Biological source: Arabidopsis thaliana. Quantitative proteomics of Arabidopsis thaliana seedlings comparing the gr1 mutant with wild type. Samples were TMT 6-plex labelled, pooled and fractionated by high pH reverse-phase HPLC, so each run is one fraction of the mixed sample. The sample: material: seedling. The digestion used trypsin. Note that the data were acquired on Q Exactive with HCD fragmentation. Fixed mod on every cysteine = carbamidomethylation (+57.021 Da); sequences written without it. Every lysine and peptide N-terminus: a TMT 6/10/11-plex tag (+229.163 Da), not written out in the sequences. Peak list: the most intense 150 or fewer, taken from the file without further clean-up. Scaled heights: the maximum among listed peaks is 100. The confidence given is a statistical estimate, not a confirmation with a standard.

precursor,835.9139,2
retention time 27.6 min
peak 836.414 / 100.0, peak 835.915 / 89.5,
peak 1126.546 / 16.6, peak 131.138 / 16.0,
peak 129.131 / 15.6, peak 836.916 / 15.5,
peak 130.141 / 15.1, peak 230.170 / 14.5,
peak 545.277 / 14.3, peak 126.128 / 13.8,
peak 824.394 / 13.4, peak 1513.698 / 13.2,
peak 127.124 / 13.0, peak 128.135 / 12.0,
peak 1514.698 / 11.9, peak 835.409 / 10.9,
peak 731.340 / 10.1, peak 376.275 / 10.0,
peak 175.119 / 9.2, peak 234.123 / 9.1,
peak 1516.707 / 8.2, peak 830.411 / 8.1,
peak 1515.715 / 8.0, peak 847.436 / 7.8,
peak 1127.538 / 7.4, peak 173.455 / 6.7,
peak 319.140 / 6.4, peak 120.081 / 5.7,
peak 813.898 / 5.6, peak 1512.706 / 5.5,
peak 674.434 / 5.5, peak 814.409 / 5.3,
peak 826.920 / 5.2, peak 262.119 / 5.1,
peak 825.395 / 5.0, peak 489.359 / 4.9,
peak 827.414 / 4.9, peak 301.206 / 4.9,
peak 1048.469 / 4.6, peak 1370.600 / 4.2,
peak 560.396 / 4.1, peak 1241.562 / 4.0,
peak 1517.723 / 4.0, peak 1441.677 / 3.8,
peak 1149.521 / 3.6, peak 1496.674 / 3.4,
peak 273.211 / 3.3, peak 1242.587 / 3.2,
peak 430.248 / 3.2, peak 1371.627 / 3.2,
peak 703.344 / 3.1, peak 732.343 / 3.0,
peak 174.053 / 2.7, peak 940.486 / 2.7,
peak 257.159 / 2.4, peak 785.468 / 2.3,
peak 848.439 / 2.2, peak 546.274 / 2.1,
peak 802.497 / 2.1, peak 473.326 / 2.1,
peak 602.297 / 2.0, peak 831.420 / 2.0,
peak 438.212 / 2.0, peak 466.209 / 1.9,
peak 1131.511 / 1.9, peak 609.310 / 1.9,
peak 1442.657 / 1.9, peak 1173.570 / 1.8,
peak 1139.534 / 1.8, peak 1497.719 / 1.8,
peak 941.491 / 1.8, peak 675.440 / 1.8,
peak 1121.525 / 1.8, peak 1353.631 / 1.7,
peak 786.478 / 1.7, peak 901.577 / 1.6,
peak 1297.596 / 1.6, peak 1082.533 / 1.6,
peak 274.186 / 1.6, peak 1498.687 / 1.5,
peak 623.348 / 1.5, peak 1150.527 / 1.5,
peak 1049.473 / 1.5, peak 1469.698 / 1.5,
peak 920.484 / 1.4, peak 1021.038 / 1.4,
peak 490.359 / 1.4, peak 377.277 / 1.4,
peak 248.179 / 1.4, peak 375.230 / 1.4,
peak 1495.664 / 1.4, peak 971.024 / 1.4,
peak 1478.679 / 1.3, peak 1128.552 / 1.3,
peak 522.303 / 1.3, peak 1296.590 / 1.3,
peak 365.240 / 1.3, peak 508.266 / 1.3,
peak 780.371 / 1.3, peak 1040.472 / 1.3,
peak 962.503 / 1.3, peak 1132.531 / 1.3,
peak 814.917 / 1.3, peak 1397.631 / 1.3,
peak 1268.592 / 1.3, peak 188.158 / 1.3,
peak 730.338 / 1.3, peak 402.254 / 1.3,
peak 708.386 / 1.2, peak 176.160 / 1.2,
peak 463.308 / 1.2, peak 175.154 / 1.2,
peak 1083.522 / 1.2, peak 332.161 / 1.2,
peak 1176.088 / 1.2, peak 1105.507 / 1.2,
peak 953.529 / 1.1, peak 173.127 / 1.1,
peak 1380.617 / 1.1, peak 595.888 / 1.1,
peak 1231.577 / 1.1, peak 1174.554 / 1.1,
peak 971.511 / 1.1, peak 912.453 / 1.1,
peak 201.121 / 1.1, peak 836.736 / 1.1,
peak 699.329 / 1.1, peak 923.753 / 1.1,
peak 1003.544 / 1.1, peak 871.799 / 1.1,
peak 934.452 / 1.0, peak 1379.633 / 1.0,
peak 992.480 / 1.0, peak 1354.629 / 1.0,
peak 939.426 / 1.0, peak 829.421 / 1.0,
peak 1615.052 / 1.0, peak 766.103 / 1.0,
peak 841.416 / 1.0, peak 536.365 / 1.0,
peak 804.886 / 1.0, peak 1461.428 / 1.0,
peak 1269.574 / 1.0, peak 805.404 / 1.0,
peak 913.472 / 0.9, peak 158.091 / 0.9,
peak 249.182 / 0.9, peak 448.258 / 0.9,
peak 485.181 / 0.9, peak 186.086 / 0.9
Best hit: AEDGEVW[Dioxidation]TFTVR
Conf.: good, 90%
Chemical formula: C71[13C]4H112N17[15N]O25 | Mass error: -1.1 ppm | Bond coverage: 11 of 11 | Observed mass: 1669.813 Da | Residues the ladder does not order: none
Ions assigned:
- 175.119: y(1)
- 274.186: y(2)
- 375.230: y(3)
- 522.303: y(4)
- 623.348: y(5)
- 841.416: y(6)
- 940.486: y(7)
- 1126.546: y(9)
- 1241.562: y(10)
- 1370.600: y(11)
- 301.206: b(1)
- 430.248: b(2)
- 545.277: b(3)
- 602.297: b(4)
- 731.340: b(5)
- 830.411: b(6)
- 1048.469: b(7)
- 1149.521: b(8)
- 1296.590: b(9)
- 1397.631: b(10)
- 158.091: y(1)-NH3
- 257.159: y(2)-NH3
- 824.394: y(6)-NH3
- 1131.511: b(8)-H2O
- 1379.633: b(10)-H2O
- 1478.679: b(11)-H2O
- 273.211: a(1)
- 402.254: a(2)
- 703.344: a(5)
- 1121.525: a(8)
- 1268.592: a(9)
- 826.920: parent-H2O 2+
- 835.915: parent 2+
- 120.081: imm. F
- 230.170: intact tag
- 126.128: reporter
- 127.124: reporter
- 128.135: reporter
- 129.131: reporter
- 130.141: reporter
- 131.138: reporter
- 732.343: b(5) isotope
- 825.395: y(6)-NH3 isotope
- 827.414: parent-H2O 2+ isotope
- 831.420: b(6) isotope
- 836.414: parent 2+ isotope
- 836.916: parent 2+ 2nd isotope
- 941.491: y(7) isotope
- 1049.473: b(7) isotope
- 1150.527: b(8) isotope
- 1297.596: b(9) isotope